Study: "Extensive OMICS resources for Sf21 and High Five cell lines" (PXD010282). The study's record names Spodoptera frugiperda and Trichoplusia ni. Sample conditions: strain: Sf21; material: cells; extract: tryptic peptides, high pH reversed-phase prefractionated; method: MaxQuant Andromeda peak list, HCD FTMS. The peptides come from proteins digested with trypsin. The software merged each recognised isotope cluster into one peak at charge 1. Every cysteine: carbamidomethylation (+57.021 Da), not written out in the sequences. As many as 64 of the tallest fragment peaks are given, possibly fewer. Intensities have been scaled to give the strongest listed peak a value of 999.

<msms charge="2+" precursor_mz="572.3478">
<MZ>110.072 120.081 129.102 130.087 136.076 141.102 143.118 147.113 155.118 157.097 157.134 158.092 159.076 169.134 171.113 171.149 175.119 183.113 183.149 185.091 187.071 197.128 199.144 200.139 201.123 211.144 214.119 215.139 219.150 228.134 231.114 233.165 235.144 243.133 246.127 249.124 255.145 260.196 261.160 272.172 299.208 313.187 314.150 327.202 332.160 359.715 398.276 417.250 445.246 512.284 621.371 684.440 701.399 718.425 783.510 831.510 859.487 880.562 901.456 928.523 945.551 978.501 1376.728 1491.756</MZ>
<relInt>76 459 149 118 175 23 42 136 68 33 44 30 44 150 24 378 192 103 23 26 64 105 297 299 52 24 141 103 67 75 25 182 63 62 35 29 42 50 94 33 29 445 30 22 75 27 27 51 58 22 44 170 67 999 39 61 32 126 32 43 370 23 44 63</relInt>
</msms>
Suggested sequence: VVNIPSFIVR
Estimated confidence: very high, 99%
Molecular formula: C54H90N14O13 | Mass error: -0.1 ppm | Intensity explained: 64% | Cleavages seen: 5 of 9 | Termini: one end was not made by the enzyme | Order not fixed by the main ion series: S6-V9
Labelled peaks: 120.081 -> Imm-F, 157.097 -> int PS-CO, 158.092 -> y1-NH3, 171.149 -> a2, 175.119 -> y1, 183.149 -> int IP-CO, 185.091 -> int PS, 199.144 -> b2, 200.139 -> int NI-CO, 211.144 -> int IP, 214.119 -> int VN, 228.134 -> int NI, 233.165 -> int FI-CO, 261.160 -> int FI, 313.187 -> b3, 314.150 -> int PSF-H2O, 327.202 -> int VNI, 332.160 -> int PSF, 359.715 -> y6^2+, 445.246 -> int IPSF, 621.371 -> y5, 701.399 -> y6-NH3, 718.425 -> y6, 831.510 -> y7, 928.523 -> y8-NH3, 945.551 -> y8